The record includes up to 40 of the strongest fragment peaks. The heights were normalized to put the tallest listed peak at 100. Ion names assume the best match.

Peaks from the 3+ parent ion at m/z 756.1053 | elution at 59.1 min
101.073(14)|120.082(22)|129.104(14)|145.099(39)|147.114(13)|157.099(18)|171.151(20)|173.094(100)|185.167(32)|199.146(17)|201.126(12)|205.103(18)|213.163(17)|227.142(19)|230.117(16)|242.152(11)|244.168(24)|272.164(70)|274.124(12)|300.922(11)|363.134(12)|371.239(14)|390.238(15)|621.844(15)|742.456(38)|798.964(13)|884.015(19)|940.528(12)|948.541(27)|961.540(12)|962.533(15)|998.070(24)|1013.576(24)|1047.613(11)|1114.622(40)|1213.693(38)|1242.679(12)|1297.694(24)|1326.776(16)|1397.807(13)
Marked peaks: 147.114 [y(1) +K], 390.238 [y(3) +KD], 742.456 [y(7)], 1013.576 [y(10) +GDV], 1114.622 [y(11) +T], 1213.693 [y(12) +V], 1326.776 [y(13) +I], 1397.807 [y(14) +A], 798.964 [y(16)++ +AQ], 884.015 [y(18)++ +GL], 948.541 [y(19)++ +E], 998.070 [y(20)++ +V], 1047.613 [y(21)++ +V], 173.094 [b(2) +TA], 272.164 [b(3) +V], 940.528 [b(10)], 129.104 [y(1)-H2O], 145.099 [a(2)], 244.168 [a(3)], 171.151 [internal VV-CO], 185.167 [internal IV-CO], 199.146 [internal VV], 201.126 [internal VT], 213.163 [internal IV], 242.152 [internal GLA], 101.073 [imm Q]
First choice: TAVVEGLAQAIVTGDVPAAIKDK
Posterior probability: 0.99
Calculated mass: 2265.2580 Da; Mass error: +15.9 ppm; Intensity explained: 76%; Cleavages seen: 13 of 22; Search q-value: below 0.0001; Neutral mass: 2265.294 Da

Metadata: Sample conditions: material: bacterial cells; medium: meat simulation medium; time: exponential growth phase. enzyme=trypsin. MS/MS on Q Exactive HF-X, fragmentation by HCD.